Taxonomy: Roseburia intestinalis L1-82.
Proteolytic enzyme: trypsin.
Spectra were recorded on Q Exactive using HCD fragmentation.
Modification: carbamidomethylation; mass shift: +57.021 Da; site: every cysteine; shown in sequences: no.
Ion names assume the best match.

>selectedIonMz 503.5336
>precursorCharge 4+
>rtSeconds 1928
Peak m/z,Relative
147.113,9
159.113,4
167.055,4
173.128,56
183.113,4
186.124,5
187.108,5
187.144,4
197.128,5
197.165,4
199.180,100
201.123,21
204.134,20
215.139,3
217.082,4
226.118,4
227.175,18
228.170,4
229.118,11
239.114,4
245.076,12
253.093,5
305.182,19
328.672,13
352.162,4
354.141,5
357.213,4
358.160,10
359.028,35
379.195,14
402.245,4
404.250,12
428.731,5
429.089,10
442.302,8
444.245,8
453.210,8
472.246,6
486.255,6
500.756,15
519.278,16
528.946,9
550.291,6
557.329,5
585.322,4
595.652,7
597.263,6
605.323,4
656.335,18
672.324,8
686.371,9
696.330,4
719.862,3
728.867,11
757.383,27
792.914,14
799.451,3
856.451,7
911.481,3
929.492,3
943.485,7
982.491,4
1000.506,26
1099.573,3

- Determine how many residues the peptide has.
  19 residues long.

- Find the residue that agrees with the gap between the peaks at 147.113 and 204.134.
  A residue mass of 57.021, that of glycine (G), matches the observed gap of 57.021.

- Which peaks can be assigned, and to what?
  y1 (147.113), y2 (204.134), y3 (305.182), y4 (404.250), y5 (519.278), y6 (656.335), y6²⁺ (328.672), y7 (757.383), y7²⁺ (379.195), y8 (856.451), y8²⁺ (428.731), y9 (943.485), y9²⁺ (472.246), y10 (1000.506), y10²⁺ (500.756), y11 (1099.573), y11²⁺ (550.291), y13²⁺ (672.324), y14²⁺ (728.867), y15²⁺ (792.914), y15³⁺ (528.946), y17³⁺ (595.652), b2 (227.175), y2-H2O (186.124), y2-NH3 (187.108), y10-H2O (982.491), y14-H2O²⁺ (719.862), a2 (199.180), internal TV-CO (173.128), internal TV-H2O (183.113), internal IT-CO (187.144), internal IT-H2O (197.128), internal TV (201.123), internal IT (215.139), internal DE-CO (217.082), internal VK (228.170), internal LD (229.118), internal TH (239.114), internal DE (245.076), internal HD (253.093), internal HDV (352.162), internal THD (354.141), internal KLD (357.213), internal LDE (358.160), internal ITVK (442.302), internal VTHD (453.210), internal KLDE (486.255)

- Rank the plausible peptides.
  #1 LITVKLDEVGSVTHDVTGK, 0.99

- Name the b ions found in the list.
  b2.

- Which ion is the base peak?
  For m/z 199.180, the assignment is a2: the first 2 residues (LI), charge 1+, minus CO.

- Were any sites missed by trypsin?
  The count is 1, after K5.